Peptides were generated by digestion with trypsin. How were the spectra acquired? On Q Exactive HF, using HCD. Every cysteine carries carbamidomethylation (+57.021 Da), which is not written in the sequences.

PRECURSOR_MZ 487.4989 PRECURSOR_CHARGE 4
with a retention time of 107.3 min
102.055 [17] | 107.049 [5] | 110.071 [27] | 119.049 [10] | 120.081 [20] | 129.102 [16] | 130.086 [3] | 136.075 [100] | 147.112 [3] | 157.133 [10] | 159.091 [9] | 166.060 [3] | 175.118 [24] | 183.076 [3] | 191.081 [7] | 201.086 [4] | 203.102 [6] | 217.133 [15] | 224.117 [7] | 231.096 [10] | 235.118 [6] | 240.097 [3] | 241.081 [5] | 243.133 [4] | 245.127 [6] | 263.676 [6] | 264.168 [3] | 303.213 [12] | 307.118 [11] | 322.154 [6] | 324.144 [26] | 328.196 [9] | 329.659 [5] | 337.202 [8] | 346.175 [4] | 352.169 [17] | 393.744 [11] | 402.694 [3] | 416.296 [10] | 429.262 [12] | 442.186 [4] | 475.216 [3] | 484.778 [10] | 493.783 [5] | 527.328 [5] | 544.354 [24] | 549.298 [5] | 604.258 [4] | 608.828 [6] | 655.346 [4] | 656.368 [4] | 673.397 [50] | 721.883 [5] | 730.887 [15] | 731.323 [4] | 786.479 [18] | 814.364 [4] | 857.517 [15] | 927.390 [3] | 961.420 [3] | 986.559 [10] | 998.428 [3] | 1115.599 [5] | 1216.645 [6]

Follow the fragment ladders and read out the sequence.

Precursor m/z 487.4989 at 4+ works out to 1945.966 Da neutral mass.

y series, C-terminal residue first, counted from water plus a proton (19.018):
y1 175.118: +156.100 = R
y2 303.213: +128.095 = K
y3 416.296: +113.083 = L/I
y4 544.354: +128.058 = Q
y5 673.397: +129.043 = E
y6 786.479: +113.082 = L/I
y7 857.517: +71.038 = A
y8 986.559: +129.042 = E
y9 1115.599: +129.040 = E
y10 1216.645: +101.046 = T
Step from the last y ion to MH+: 730.33 = a stretch of undetermined residues

b ladder, starting at 1.007 for a proton, read from the N-terminus:
b(n) 731.323: +730.316 = a stretch of undetermined residues
b(n) 961.420: +230.097 = a gap that could be E + T, or M + V

From these steps alone: <730.316>TEEALEQLKR. L is written for L/I.

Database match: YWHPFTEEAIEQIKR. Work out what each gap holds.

- YWHPF: calculated 730.323, observed 730.316
Peptide mass: 1945.969 Da (calculated).

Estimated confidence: very strong
Explained peaks:
  102.055 E immonium
  110.071 H immonium
  120.081 F immonium
  136.075 Y immonium
  159.091 W immonium
  175.118 y1
  183.076 internal EA-H2O
  201.086 internal EA
  203.102 internal TE-CO
  217.133 internal PF-CO
  231.096 internal TE
  235.118 internal HP
  243.133 internal IE
  245.127 internal PF
  264.168 y4-NH3++
  303.213 y2
  322.154 a2
  324.144 internal WH
  328.196 y5-H2O++
  337.202 y5++
  346.175 internal PFT
  393.744 y6++
  416.296 y3
  429.262 y7++
  475.216 internal PFTE
  484.778 y8-H2O++
  493.783 y8++
  527.328 y4-NH3
  544.354 y4
  549.298 y9-H2O++
  604.258 internal PFTEE
  608.828 y10++
  656.368 y5-NH3
  673.397 y5
  721.883 y12-H2O++
  730.887 y12++
  731.323 b5
  786.479 y6
  814.364 b6-H2O
  857.517 y7
  961.420 b7
  986.559 y8
  1115.599 y9
  1216.645 y10